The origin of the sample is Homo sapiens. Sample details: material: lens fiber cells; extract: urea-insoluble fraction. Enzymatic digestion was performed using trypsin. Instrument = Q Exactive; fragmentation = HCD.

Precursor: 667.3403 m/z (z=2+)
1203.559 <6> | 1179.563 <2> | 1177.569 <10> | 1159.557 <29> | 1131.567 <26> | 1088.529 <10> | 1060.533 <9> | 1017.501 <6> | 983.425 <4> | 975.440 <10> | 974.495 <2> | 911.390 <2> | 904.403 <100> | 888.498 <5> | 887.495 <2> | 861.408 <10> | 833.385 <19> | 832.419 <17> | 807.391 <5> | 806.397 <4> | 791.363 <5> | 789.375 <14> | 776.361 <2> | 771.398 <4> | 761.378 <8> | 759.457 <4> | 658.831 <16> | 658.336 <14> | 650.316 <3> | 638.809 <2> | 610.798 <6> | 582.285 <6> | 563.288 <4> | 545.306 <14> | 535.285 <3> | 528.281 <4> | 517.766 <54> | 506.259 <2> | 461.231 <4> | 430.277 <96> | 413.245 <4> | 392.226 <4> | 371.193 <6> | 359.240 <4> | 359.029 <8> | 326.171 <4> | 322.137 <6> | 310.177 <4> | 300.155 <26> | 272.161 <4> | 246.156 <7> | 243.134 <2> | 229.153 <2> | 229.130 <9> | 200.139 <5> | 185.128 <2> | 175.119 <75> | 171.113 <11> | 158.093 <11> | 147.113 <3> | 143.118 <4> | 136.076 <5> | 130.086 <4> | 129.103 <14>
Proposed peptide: not identified